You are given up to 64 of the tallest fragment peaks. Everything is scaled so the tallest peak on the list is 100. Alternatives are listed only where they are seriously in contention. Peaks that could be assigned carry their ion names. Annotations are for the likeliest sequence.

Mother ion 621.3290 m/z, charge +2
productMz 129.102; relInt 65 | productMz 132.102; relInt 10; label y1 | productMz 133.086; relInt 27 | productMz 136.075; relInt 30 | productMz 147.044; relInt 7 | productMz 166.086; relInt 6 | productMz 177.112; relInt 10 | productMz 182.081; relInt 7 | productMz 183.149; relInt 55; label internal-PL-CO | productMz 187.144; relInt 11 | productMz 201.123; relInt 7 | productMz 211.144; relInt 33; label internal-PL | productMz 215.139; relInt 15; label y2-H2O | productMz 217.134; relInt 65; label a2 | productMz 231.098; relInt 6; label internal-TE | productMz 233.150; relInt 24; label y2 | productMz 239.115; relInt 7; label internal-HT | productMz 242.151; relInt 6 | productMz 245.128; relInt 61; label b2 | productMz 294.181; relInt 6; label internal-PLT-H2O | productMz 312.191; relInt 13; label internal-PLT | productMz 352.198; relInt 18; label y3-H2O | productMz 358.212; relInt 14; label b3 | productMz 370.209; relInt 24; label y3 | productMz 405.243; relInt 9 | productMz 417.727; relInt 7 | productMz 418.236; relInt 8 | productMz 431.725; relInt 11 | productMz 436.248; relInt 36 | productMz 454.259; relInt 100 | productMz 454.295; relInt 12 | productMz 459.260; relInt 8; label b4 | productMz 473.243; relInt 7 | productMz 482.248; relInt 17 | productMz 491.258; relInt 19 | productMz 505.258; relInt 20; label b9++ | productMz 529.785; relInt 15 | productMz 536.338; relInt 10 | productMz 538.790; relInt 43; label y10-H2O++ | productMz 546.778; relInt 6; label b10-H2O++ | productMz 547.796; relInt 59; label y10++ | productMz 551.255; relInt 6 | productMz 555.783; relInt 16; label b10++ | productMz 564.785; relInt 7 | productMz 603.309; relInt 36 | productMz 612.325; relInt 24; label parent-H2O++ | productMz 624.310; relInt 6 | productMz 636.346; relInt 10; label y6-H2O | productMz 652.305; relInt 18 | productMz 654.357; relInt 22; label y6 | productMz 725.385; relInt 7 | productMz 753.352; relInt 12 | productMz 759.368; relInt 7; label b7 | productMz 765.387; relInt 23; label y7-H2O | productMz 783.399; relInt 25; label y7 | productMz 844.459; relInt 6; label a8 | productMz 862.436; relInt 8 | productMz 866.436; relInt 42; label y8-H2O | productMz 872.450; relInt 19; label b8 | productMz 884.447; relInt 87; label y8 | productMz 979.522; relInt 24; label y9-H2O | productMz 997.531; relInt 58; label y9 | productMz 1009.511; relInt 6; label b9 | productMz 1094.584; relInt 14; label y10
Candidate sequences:
#1 FPLTEGNLHTI | secure
Elemental formula: C57H88N14O17; Calculated monoisotopic mass: 1240.6452 Da; Error: -1.4 ppm; Matched intensity: 62%; Protein match: E3 ubiquitin-protein ligase listerin (LTN1, O94822); Location: 1117-1127

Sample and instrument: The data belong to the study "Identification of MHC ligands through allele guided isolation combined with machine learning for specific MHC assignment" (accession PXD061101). Source species: Homo sapiens. Sample conditions: strain: LP-1; material: cell line MHC class I immunopeptides; extract: 35% acetonitrile C18 elution. No protease was used to prepare these peptides. How were the spectra acquired? On Q Exactive, using HCD.